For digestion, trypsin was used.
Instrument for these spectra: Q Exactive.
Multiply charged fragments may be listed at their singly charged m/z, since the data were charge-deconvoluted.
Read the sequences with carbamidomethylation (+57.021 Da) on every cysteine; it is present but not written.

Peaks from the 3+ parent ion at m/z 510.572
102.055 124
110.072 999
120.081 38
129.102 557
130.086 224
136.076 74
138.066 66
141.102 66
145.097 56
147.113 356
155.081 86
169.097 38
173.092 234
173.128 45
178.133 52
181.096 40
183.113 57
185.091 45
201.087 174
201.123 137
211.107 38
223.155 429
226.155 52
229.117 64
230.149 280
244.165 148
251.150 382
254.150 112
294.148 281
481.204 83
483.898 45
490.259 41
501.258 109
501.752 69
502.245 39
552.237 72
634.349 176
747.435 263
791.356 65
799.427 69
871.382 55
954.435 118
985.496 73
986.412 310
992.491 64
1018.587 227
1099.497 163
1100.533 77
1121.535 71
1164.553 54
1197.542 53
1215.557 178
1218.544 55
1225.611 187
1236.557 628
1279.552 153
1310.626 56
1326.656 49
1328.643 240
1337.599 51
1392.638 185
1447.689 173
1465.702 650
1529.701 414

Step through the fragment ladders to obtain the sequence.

The neutral mass is 1528.694 Da for the 3+ precursor at m/z 510.572.

y series from the C-terminal end, starting value H2O + H+ (19.018):
y1 147.113: +128.095 = K
y2 294.148: +147.035 = M(+15.99)
y ion 1279.552: +985.404 = a stretch that the mass alone does not identify
y ion 1392.638: +113.086 = L/I
Spacing between the final y ion and MH+: 137.06 = H

In the b series, reading runs from the N-terminus and begins at a proton (1.007):
b2 251.150: +250.143 = a gap (could be H + L/I, in either order)
b4 481.204: +230.054 = perhaps D + D
b5 552.237: +71.033 = A
b ion 992.491: +440.254 = a stretch that the mass alone does not identify
b ion 1121.535: +129.044 = E
b ion 1236.557: +115.022 = D
Difference between MH+ less water and the last b ion: 275.13 = a gap (could be F + Q, or K + M(+15.99), in either order)

Result: HL<230.054>A<440.254>EDM[Oxidation]K, incomplete where a mass is shown. Any L could be I.

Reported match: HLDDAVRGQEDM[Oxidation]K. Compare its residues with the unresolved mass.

- DD: calculated 230.054, observed 230.054
- VRGQ: calculated 440.250, observed 440.254
The whole peptide comes to 1528.694 Da, against 1528.694 measured.

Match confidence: high
Fragment matches:
mz,ion
102.055,imm(E)
110.072,imm(H)
129.102,y1-H2O
130.086,y1-NH3
147.113,y1
223.155,a2
230.149,y2-CH4SO
251.150,b2
294.148,y2
481.204,b4
552.237,b5
992.491,b9
1100.533,y10-CH4SO
1121.535,b10
1215.557,y11-CH4SO
1218.544,b11-H2O
1236.557,b11
1279.552,y11
1328.643,y12-CH4SO
1392.638,y12
1529.701,precursor